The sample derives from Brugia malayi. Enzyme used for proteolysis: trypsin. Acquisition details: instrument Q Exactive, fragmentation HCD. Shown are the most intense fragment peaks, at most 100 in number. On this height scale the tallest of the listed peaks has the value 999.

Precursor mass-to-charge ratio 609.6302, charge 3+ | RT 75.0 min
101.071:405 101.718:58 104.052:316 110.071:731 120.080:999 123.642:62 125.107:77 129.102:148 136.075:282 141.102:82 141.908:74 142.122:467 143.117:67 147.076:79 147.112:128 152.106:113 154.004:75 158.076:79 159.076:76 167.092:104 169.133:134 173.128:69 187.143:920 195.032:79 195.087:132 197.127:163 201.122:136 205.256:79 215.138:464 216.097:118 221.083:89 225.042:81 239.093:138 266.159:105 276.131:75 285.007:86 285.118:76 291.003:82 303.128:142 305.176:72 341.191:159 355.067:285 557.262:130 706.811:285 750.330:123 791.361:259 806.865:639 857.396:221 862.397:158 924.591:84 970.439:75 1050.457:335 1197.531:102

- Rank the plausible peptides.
  LTLSSQFGMASFSEGHK, 99%

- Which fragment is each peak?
  immonium Q = 101.071, immonium M = 104.052, immonium H = 110.071, immonium F = 120.080, y1-H2O = 129.102, y1 = 147.112, int. AS = 159.076, int. GH-CO = 167.092, int. LS-CO = 173.128, a2 = 187.143, int. GH = 195.087, b2-H2O = 197.127, int. LS = 201.122, b2 = 215.138, int. SQ = 216.097, y2-H2O = 266.159, int. QF = 276.131, int. SSQ-H2O = 285.118, int. SSQ = 303.128, y3 = 341.191, y5 = 557.262, y13^2+ = 706.811, y14^2+ = 750.330, y7 = 791.361, y15^2+ = 806.865, y16^2+ = 857.396, y8 = 862.397, y10 = 1050.457, y11 = 1197.531

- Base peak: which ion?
  m/z 120.080 corresponds to immonium F, i.e. the immonium ion of phenylalanine.